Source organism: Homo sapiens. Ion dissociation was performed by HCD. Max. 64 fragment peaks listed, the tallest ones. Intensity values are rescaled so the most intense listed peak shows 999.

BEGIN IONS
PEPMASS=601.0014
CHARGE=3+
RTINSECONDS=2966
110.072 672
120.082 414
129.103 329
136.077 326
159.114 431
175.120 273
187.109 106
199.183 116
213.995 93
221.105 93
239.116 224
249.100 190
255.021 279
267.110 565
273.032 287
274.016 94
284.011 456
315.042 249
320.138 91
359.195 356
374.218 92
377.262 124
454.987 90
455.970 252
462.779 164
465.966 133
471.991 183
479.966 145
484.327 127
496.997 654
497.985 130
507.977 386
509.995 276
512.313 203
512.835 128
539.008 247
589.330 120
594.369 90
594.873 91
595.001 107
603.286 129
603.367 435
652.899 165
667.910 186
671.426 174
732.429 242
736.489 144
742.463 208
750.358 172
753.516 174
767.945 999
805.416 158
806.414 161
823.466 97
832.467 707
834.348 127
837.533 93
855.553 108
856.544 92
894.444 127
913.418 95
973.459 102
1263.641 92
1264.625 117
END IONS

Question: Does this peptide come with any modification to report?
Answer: No, nothing to report.

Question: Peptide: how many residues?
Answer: The peptide is 15 residues long.

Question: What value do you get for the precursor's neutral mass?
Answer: By the relation M = (m/z − 1.00728) × 3, M is 1799.982 Da.

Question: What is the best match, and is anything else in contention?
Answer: HEAEFYGITPLVRRL 99%

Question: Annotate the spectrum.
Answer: Imm-H at 110.07; Imm-F at 120.08; Imm-Y at 136.08; a2 at 239.12; b2-H2O at 249.10; b2 at 267.11; b3-H2O at 320.14; y6(2+) at 377.26; y8(2+) at 484.33; y9(2+) at 512.84; y10(2+) at 594.37; y10(2+) iso1 at 594.87; p-H2O(3+) at 595.00; y11(2+) at 667.91; y12(2+) at 732.43; y6-NH3 at 736.49; y6 at 753.52; y13(2+) at 767.95; y14-H2O(2+) at 823.47; y14(2+) at 832.47; b7 at 834.35; y7-NH3 at 837.53